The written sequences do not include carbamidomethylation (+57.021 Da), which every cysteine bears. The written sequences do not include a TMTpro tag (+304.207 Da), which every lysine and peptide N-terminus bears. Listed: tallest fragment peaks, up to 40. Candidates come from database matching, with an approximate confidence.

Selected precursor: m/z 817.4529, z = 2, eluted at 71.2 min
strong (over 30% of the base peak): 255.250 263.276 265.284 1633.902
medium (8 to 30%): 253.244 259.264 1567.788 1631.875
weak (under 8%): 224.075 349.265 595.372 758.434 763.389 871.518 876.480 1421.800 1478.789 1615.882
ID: NTNEIYSGK
Confidence in the match: medium
Other possibilities: -
Precursor neutral mass: 1632.891 Da
Explained peaks: 595.372 is y3, 758.434 is y4, 871.518 is y5, 763.389 is b4, 876.480 is b5, 1633.902 is precursor

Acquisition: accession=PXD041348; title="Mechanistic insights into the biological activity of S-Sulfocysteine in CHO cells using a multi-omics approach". Species of origin: Cricetulus griseus. Sample details: run type: fraction series; strain: CHO-K1 GS; material: cells; extract: tryptic peptides, high pH reversed-phase fraction; fraction: fraction 2. Digestion was done with trypsin. Recorded on timsTOF Pro.